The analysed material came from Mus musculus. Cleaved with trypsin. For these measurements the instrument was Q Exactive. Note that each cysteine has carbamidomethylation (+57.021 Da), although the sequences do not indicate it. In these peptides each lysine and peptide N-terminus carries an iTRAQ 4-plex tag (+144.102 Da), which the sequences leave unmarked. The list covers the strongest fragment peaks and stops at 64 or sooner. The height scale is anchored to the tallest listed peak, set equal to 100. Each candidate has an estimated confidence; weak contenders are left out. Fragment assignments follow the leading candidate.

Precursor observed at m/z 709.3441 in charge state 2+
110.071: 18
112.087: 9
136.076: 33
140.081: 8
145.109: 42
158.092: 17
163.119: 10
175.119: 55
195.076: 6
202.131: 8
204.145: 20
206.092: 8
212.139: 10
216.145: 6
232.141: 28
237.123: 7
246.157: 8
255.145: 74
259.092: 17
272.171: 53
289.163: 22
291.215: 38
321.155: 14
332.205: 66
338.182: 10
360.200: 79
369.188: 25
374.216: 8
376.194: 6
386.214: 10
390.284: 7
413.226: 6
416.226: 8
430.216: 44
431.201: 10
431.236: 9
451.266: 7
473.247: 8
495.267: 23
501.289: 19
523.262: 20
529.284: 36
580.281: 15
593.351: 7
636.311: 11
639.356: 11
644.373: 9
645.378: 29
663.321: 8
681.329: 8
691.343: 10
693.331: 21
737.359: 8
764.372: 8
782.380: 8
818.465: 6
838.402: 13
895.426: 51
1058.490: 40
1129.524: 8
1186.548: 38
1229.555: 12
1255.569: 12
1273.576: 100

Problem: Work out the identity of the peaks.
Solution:
112.087  R-NH3 immonium
136.076  Y immonium
145.109  intact tag
158.092  y1-NH3+
175.119  y1+
204.145  a1+
232.141  b1+
255.145  y2-NH3+
272.171  y2+
289.163  b2+
332.205  a3+
360.200  b3+
386.214  y3+
473.247  y4+
495.267  a4+
523.262  b4+
580.281  b5+
636.311  y5+
663.321  b6-H2O+
681.329  b6+
737.359  y6+
764.372  b7-H2O+
782.380  b7+
838.402  y7+
895.426  y8+
1058.490  y9+
1129.524  y10+
1186.548  y11+

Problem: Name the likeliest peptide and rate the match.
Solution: SGAYGTTYSNPR - 0.99

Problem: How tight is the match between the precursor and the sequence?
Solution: Since the calculated m/z is 709.3450, the error works out to -1.3 ppm.

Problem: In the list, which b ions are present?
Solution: b1, b2, b3, b4, b5, b6 and b7.